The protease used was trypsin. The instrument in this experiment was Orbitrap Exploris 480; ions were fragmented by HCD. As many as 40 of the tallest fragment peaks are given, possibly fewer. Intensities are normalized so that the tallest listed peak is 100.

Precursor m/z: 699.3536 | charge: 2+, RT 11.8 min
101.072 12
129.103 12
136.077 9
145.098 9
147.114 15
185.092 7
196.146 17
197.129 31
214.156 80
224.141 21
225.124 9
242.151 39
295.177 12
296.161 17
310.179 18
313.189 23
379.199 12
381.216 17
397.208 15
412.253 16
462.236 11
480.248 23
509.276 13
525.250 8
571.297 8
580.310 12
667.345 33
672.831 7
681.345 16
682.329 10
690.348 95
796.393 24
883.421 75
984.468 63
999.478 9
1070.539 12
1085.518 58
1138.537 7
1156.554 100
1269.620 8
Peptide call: QLATTSESAQAYK (99%)
Elemental formula: C59H96N16O23
Calculated mass: 1396.6834 Da
Precursor mass error: +6.6 ppm
Explained intensity: 80%
Cleavages seen: 11 of 12
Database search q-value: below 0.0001
From protein: Chemotaxis protein (C3Y92_15875, A0A4P6HT67)
Neutral mass: 1396.693 Da
Order not shown by the fragments: Q1-L2
Peak assignments: 101.072 a1; 129.103 y1-18; 136.077 imm(Y); 147.114 y1; 214.156 a2; 224.141 b2-18; 225.124 b2-17; 242.151 b2; 295.177 b3-18; 296.161 b3-17; 310.179 y2; 313.189 b3; 381.216 y3; 397.208 b4-17; 509.276 y4; 580.310 y5; 667.345 y6; 690.348 prec-18(2+); 796.393 y7; 883.421 y8; 984.468 y9; 999.478 b10-18; 1085.518 y10; 1138.537 y11-18; 1156.554 y11